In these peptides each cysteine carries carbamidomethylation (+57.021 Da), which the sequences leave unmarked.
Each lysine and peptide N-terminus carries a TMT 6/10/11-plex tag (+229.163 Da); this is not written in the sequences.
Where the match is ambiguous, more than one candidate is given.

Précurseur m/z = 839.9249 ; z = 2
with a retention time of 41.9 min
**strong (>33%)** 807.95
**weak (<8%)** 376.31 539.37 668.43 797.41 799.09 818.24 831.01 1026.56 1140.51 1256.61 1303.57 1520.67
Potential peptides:
* EM(ox)FTQEEYK [0.90]
Molecular formula: C69[13C]8H117N13[15N]2O24S; Theoretical neutral mass: 1677.8326 Da; Cleavages seen: 5 of 8; From protein: UPF0489 protein C5orf22 (C5orf22, Q49AR2); Protein positions: 265-273; Taxon: Homo sapiens; Observed mass: 1677.835 Da
Matched peaks: y1 = 376.31, y2 = 539.37, y3 = 668.43, y4 = 797.41, y6 = 1026.56, b7 = 1140.51, b8 = 1303.57, precursor-18^2+ = 831.01

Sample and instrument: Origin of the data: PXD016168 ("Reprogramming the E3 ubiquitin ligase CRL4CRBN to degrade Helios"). The analysed material came from Homo sapiens. The sample: run type: fraction series; strain: Jurkat; material: cells; health: T-cell acute lymphoblastic leukemia cell line; time: 4 hours; tmt channels: vehicle (DMSO) x3, ALV1 1 µM, ALV2 1 µM; fraction: 3. Protein digestion was performed with trypsin. These are CID spectra acquired on Orbitrap Fusion Lumos. Fragment masses are of low resolution, good to about 0.5 m/z.